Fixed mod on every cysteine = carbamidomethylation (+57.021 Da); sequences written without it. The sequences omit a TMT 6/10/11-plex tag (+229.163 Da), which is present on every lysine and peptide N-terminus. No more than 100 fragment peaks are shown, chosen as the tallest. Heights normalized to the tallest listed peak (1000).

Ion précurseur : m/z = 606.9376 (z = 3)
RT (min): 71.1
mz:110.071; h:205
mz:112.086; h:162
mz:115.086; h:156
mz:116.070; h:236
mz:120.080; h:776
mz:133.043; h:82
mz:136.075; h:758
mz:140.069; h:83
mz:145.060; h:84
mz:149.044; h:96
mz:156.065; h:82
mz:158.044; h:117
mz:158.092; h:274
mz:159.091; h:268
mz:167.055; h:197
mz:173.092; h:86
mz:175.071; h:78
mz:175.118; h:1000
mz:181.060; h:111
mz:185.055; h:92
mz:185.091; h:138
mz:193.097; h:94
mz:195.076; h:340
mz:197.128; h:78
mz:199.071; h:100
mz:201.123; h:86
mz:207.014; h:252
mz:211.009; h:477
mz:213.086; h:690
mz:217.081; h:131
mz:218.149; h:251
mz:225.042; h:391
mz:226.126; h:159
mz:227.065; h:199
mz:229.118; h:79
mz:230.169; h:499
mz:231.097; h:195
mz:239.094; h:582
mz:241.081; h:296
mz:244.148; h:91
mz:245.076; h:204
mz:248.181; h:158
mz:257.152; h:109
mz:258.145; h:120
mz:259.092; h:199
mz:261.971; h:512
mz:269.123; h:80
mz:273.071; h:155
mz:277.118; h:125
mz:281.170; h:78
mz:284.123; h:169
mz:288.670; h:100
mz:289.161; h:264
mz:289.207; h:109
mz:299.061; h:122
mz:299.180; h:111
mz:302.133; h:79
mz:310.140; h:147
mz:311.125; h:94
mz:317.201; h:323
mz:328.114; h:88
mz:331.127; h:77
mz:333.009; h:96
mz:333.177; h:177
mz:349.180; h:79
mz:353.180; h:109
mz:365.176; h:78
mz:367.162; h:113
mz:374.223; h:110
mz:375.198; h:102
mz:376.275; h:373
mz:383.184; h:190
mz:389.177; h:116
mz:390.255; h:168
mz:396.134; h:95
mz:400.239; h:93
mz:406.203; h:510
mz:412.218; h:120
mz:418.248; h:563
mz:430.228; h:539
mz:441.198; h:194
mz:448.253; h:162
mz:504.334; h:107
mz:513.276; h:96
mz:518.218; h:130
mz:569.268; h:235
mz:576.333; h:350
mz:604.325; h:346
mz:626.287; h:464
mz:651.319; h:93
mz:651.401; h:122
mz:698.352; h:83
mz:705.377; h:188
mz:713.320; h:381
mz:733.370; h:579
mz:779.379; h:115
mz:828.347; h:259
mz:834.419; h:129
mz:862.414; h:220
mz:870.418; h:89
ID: STWEEEDSGYGSSR, 99%
Monoisotopic mass: 1817.7907 Da
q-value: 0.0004
From protein: Pre-mRNA-splicing factor ATP-dependent RNA helicase PRP16 (DHX38, Q92620)
Protein positions: 213-226
Measured neutral mass: 1817.791 Da
Residues the ladder does not order: none
Peak annotations: y1+ 175.12, y3+ 349.18, y4+ 406.20, y5+ 569.27, y6+ 626.29, y7+ 713.32, y8+ 828.35, b1+ 317.20, b2+ 418.25, b3+ 604.33, b4+ 733.37, b5+ 862.41, y1-NH3+ 158.09, y4-NH3+ 389.18, b2-H2O+ 400.24, a1+ 289.21, a2+ 390.26, a3+ 576.33, a4+ 705.38, a5+ 834.42, imm R-NH3 112.09, imm Y 136.08, imm W 159.09, whole tag 230.17

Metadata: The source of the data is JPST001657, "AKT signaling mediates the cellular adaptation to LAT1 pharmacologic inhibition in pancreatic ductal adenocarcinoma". Sample origin: Homo sapiens. Sample details: strain: MIA PaCa-2; material: cells. Digestion of the proteins employed trypsin. Measurements were performed with Q Exactive as the instrument.